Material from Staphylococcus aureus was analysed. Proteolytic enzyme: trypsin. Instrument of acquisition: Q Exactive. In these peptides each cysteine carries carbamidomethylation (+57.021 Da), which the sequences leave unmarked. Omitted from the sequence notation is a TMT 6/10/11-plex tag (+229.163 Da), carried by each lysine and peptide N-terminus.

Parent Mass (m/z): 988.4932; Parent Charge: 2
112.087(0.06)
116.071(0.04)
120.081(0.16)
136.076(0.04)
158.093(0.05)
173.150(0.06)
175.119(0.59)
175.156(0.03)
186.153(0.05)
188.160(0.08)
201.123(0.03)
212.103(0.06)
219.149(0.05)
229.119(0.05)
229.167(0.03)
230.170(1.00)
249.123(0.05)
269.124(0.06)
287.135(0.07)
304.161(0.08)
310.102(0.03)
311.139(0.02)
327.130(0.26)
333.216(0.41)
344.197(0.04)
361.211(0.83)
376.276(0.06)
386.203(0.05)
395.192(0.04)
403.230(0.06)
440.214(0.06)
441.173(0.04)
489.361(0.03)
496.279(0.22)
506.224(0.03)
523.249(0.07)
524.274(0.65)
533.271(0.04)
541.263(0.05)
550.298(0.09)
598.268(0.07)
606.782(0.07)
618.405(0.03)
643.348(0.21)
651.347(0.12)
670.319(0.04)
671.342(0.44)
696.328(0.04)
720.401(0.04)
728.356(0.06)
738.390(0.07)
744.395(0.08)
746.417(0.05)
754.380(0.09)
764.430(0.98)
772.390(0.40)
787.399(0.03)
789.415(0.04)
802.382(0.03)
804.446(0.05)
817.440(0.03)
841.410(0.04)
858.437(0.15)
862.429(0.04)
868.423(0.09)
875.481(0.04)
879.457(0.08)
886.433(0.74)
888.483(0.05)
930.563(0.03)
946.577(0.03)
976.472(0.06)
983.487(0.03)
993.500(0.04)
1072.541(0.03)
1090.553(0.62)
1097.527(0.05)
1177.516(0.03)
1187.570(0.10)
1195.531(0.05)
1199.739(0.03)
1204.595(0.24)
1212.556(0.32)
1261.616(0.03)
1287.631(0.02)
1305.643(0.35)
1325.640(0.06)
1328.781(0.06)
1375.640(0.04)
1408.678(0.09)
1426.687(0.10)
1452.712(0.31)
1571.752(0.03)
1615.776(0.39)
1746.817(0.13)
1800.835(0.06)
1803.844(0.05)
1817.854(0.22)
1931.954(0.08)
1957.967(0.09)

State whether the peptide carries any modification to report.
None.

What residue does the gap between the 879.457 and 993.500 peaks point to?
The separation is 114.043, consistent with asparagine (N) at residue mass 114.043.

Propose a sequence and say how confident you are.
MYFTNPNDLTFVER, probability 99%

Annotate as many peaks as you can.
whole tag at 230.170, y6 at 764.430, b1 at 361.211, b5 at 886.433, b2 at 524.274, y9 at 1090.553, y1 at 175.119, b3 at 671.342, a1 at 333.216, b4 at 772.390, y13 at 1615.776, y11 at 1305.643, b8 at 1212.556, y12 at 1452.712, internal PND at 327.130, y10 at 1204.595, a2 at 496.279, a3 at 643.348, immonium F at 120.081, a5 at 858.437, y5 at 651.347, y10-NH3 at 1187.570, b10 at 1426.687, b5-H2O at 868.423, y4 at 550.298, b10-H2O at 1408.678, b4-H2O at 754.380, a4 at 744.395, y2 at 304.161, y7 at 879.457, y2-NH3 at 287.135, y8-NH3 at 976.472, immonium R-NH3 at 112.087, b9 at 1325.640, y3 at 403.230, internal PNDL at 440.214, internal NP at 212.103, y1-NH3 at 158.093, y3-NH3 at 386.203, b7 at 1097.527, y6-H2O at 746.417, internal FT at 249.123, internal DL at 229.119, internal PNDLT at 541.263, b8-NH3 at 1195.531, y8 at 993.500, immonium Y at 136.076, internal NPND at 441.173, y4-NH3 at 533.271, y7-NH3 at 862.429, y9-H2O at 1072.541, b6 at 983.487, internal DL-CO at 201.123, internal YF at 311.139, y11-H2O at 1287.631

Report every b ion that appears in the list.
b1, b2, b3, b4, b5, b6, b7, b8, b9 and b10.